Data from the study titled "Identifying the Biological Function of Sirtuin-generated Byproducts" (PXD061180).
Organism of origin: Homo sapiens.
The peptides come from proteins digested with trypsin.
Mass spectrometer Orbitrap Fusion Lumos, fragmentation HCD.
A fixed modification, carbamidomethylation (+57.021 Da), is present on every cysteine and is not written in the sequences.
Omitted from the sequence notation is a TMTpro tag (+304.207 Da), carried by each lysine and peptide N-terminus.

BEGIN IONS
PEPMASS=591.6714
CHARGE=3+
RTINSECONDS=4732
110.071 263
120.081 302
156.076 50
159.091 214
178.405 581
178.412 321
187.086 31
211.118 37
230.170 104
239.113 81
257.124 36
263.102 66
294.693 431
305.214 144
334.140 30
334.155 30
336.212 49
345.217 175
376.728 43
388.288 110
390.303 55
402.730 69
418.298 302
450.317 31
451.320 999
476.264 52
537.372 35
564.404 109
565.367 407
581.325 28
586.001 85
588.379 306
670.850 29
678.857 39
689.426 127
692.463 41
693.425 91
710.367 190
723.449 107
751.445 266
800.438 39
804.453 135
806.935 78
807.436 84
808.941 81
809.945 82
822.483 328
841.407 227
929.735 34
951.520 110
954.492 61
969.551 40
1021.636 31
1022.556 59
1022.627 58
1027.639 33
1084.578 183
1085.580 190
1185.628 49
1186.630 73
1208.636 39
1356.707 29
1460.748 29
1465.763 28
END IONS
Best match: LFWAFDTHK
Conf.: near certain
Modified residues: only the fixed ones | Formula: C74[13C]14H127N15[15N]4O19 | Precursor error: +1.0 ppm | Intensity explained: 66% | Bonds covered: 8 of 8 | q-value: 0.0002 | Protein's organism: Homo sapiens | Measured neutral mass: 1771.992 Da
Interpreted peaks:
mz,ion
451.32,y1
294.69,y2²⁺
565.37,b2
822.48,b4
588.38,y2
120.08,immonium F
418.30,b1
751.45,b3
110.07,immonium H
159.09,immonium W
1085.58,b6 isotope
1084.58,b6
345.22,y3²⁺
305.21,intact tag
804.45,y4
689.43,y3
951.52,y5
723.45,a3
239.11,TH internal
402.73,y4²⁺
263.10,FD internal
1022.56,y6
390.30,a1
476.26,y5²⁺
336.21,y3-H2O²⁺
1185.63,b7
969.55,b5
1208.64,y7
211.12,TH-CO internal
537.37,a2
334.14,AFD internal
334.16,FW internal